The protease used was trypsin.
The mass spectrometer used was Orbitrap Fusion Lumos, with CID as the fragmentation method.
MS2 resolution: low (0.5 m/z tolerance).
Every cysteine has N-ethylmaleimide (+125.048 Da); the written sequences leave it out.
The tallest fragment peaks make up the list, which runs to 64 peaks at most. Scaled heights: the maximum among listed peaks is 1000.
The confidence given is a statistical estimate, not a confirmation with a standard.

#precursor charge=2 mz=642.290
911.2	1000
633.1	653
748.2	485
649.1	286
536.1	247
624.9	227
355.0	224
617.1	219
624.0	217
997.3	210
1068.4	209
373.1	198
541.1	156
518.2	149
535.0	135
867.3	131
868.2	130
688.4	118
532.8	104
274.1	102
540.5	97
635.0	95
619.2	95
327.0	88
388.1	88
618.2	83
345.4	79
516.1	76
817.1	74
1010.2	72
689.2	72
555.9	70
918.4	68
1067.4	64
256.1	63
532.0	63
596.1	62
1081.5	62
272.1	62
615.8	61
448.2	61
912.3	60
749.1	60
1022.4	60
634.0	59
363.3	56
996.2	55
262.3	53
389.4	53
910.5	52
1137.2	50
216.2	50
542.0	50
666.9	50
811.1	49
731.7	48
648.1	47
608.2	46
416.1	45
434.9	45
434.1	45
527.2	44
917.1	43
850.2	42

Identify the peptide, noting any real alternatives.
GDTVYVNSGEDK (99%)

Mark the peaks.
b3 = 274.1; b4-H2O = 355.0; b4 = 373.1; b5-H2O = 518.2; y5 = 535.0; b5 = 536.1; b6-H2O = 617.1; b6-H2O isotope = 618.2; parent-H2O++ = 633.1; y6 = 649.1; y7 = 748.2; b7 = 749.1; y8 = 911.2; y8 isotope = 912.3; y9 = 1010.2; b10 = 1022.4; b11 = 1137.2

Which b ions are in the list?
b3, b4, b5, b7, b10 and b11.

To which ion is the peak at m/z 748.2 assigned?
The signal at m/z 748.2 corresponds to y7, namely the last 7 residues (VNSGEDK), charge 1+.

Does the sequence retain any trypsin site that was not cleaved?
None were missed.

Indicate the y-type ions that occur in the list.
y5, y6, y7, y8 and y9.